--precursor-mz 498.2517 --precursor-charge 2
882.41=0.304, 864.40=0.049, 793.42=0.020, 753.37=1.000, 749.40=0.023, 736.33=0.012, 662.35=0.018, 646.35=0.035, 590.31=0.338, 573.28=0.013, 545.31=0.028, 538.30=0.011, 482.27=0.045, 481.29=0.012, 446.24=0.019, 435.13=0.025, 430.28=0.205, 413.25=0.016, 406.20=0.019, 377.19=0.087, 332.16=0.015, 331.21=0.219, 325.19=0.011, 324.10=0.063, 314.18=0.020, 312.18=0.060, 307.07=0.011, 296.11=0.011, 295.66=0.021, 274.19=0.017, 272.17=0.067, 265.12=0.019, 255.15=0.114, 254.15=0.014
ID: LEYC[Carbamidomethyl]VGVR, 99%
Modified residues: carbamidomethylation on C4
Precursor mass error: -1.8 ppm
Matched intensity: 81%
Source protein: Aspartate--tRNA(Asp/Asn) ligase (aspS, Q1D3C3)
Precursor neutral mass: 994.489 Da
Order not shown by the fragments: V7-R8
Peak assignments:
mz,ion
274.19,y2 +VR
331.21,y3 +G
430.28,y4 +V
590.31,y5 +C[Carbamidomethyl]
295.66,y5(2+)
753.37,y6 +Y
377.19,y6(2+)
882.41,y7 +E
406.20,b3 +LEY
314.18,y3-NH3
413.25,y4-NH3
573.28,y5-NH3
864.40,y7-H2O
296.11,internal YC[Carbamidomethyl]-CO
324.10,internal YC[Carbamidomethyl]

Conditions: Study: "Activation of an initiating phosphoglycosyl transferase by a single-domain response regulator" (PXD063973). Taxonomy: Myxococcus xanthus DK 1622. Recorded for this sample: strain: DK1622 background; material: cells. The enzyme used for digestion was trypsin. The measurements used Orbitrap Exploris 480 as the mass spectrometer and HCD for fragmentation.